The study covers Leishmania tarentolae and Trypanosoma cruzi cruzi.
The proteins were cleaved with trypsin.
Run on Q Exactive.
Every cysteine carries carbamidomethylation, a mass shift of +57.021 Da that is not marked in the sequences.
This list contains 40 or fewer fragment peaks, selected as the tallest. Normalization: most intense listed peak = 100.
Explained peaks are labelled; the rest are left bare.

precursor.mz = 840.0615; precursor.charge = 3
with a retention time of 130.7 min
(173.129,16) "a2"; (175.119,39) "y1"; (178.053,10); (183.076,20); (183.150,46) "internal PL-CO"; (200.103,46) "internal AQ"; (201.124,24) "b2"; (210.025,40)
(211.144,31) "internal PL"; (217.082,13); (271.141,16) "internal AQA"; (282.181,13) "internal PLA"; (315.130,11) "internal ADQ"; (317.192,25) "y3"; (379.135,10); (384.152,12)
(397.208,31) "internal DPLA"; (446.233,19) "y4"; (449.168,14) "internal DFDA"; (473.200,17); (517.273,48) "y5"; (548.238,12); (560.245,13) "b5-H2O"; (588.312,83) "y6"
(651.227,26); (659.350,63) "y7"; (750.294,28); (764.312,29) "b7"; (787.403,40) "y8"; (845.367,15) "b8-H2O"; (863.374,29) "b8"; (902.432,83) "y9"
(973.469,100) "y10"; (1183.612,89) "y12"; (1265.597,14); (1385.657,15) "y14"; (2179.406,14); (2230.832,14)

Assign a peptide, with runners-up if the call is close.
ISDDFDAVAQASDPLADQAAAEAAR - 0.99

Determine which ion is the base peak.
m/z 973.469 corresponds to y10, i.e. the last 10 residues (ADQAAAEAAR), charge 1+.

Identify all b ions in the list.
b2, b7 and b8.

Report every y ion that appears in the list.
y1, y3, y4, y5, y6, y7, y8, y9, y10, y12 and y14.